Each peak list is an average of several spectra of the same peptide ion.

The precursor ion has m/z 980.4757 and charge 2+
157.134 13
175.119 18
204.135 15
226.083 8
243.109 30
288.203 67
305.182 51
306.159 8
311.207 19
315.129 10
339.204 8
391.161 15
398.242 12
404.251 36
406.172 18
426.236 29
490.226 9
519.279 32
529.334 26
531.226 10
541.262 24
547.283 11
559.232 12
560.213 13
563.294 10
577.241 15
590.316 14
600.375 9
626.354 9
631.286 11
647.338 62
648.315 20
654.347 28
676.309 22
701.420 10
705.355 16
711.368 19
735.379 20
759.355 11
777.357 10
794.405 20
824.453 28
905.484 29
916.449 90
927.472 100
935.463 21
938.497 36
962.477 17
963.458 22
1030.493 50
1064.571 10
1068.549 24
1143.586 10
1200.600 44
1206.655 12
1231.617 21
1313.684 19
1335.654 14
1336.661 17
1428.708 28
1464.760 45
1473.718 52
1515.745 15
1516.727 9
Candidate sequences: {"[Carboxymethyl]-AIMASDLGLNPNSAGSDIR": "99%"}
Modified residues: carboxymethylation on the N-terminus; Backbone bonds with an ion: 11 of 18
Peak annotations: 175.119 = y1, 288.203 = y2, 398.242 = internal LGLN, 547.283 = y5, 705.355 = y7, 916.449 = y9, 1030.493 = y10, 1143.586 = y11, 1200.600 = y12, 1313.684 = y13, 1428.708 = y14, 1515.745 = y15, 1516.727 = y15 isotope

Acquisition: The sample material stems from Escherichia coli. The fragmentation method was HCD.